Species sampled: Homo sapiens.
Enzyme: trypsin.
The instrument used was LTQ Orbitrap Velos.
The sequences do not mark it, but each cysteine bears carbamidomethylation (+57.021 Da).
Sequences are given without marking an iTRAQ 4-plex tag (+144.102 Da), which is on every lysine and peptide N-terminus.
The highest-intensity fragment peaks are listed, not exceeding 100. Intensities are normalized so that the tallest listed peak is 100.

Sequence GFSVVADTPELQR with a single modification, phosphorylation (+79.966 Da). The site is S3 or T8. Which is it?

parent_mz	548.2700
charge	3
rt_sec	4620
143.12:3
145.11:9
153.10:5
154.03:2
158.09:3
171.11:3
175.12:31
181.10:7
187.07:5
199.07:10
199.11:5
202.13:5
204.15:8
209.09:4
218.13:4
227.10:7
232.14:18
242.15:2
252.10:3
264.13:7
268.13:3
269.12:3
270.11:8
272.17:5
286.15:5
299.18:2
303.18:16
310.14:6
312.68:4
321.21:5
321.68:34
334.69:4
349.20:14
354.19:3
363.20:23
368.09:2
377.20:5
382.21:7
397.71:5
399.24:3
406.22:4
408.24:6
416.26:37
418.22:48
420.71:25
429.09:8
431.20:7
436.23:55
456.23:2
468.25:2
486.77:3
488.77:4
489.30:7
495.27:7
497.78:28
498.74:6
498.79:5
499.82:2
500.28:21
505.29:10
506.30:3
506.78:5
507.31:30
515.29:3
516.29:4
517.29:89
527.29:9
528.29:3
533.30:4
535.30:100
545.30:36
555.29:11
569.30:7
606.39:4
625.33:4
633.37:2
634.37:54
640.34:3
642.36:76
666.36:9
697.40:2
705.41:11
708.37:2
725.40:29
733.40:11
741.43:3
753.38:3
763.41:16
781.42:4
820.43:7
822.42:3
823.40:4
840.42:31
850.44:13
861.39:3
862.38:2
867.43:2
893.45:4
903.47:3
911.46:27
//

Position of the modification: T8. Written out: GFSVVADT[Phospho]PELQR. Judged by b3 at 436.23, b4 at 535.30 and b5 at 634.37, the fit is to T8 and not to S3.

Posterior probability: 99%
Identified fragments: b4 (535.30); b4-H2O (517.29); y5 (642.36); b3 (436.23); b5 (634.37); b3-H2O (418.22); y3 (416.26); y4 (545.30); y5^2 (321.68); y1 (175.12); y7-H3PO4 (840.42); a4 (507.31); y6-H3PO4 (725.40); y8-H3PO4 (911.46); y7-H3PO4^2 (420.71); y6-H3PO4^2 (363.20); y2 (303.18); b2 (349.20); b6 (705.41); y4-H2O (527.29); tag ion (145.11); internal PE (227.10); b7 (820.43); a3 (408.24); y2-NH3 (286.15); b1 (202.13); a2 (321.21); internal PE-CO (199.11); internal AD (187.07); y5-NH3 (625.33); y5-H2O^2 (312.68); internal PE-H2O (209.09); b8-H3PO4 (903.47); y1-NH3 (158.09); internal VA (171.11); internal VA-CO (143.12); y4-H2O iso1 (528.29); y3-NH3 (399.24); y8-H3PO4^2 (456.23); internal PELQ (468.25); internal ADT[Phospho] (368.09); internal LQ (242.15)